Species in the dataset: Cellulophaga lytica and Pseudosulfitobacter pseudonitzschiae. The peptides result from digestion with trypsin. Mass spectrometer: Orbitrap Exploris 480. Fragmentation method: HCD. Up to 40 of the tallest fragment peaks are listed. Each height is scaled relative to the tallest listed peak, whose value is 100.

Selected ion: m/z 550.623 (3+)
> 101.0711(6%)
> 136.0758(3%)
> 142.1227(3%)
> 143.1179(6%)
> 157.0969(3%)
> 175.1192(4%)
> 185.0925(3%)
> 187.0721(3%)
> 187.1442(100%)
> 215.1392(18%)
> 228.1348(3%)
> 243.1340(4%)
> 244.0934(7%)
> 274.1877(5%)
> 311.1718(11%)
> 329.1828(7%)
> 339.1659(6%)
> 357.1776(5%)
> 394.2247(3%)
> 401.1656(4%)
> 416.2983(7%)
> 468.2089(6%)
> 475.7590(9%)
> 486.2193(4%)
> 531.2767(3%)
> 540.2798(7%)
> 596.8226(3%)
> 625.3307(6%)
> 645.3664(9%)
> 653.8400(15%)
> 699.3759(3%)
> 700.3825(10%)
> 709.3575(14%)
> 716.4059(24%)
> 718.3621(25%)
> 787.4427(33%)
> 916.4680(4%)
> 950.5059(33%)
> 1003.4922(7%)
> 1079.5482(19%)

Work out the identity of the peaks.
175.1192 is y1+ +R | 416.2983 is y3+ +KL | 645.3664 is y5+ +ND | 716.4059 is y6+ +A | 787.4427 is y7+ +A | 394.2247 is y7++ | 950.5059 is y8+ +Y | 475.7590 is y8++ | 1079.5482 is y9+ +E | 540.2798 is y9++ | 596.8226 is y10++ +L | 625.3307 is y11++ +G | 653.8400 is y12++ +G | 718.3621 is y13++ +E | 215.1392 is b2+ +TI | 699.3759 is y6-NH3+ | 531.2767 is y9-H2O++ | 709.3575 is y13-H2O++ | 187.1442 is a2+ | 187.0721 is EG internal | 228.1348 is GGL internal | 243.1340 is IE internal | 244.0934 is EGG internal | 357.1776 is IEGG internal | 136.0758 is imm Y

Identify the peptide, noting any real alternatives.
1. TIEGGLEYAANDKLR | very high, 99%

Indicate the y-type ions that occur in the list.
y1, y3, y5, y6, y7, y8, y9, y10, y11, y12 and y13.

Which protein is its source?
TonB-dependent receptor plug (Celly_0153, F0RGG3, Cellulophaga lytica), residues 445 to 459.

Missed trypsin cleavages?
The count is 1, after K13.

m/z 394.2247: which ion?
m/z 394.2247: y7++, the last 7 residues (AANDKLR), charge 2+.